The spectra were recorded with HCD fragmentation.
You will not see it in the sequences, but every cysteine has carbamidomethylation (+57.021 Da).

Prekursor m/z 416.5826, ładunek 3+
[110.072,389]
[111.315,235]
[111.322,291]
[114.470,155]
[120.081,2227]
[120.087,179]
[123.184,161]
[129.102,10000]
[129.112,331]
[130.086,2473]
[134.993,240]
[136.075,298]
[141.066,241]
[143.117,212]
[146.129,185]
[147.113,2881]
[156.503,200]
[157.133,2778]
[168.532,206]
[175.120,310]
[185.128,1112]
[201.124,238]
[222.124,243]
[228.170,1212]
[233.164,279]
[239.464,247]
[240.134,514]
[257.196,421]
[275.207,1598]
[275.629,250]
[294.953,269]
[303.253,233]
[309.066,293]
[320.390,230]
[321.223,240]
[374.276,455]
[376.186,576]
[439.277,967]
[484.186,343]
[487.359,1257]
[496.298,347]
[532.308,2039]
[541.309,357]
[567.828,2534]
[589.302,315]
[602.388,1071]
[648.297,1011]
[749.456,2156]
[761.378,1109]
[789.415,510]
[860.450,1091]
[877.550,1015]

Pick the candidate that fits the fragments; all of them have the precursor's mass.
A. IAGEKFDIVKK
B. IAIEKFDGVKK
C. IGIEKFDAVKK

The answer is A.

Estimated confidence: confident
Labelled peaks: 147.113 = y1, 275.207 = y2, 374.276 = y3, 487.359 = y4, 602.388 = y5, 749.456 = y6, 877.550 = y7, 439.277 = y7²⁺, 532.308 = y9²⁺, 567.828 = y10²⁺, 185.128 = b2, 761.378 = b7, 129.102 = y1-H2O, 130.086 = y1-NH3, 257.196 = y2-H2O, 157.133 = a2, 228.170 = internal VK, 376.186 = internal FDI, 120.081 = immonium F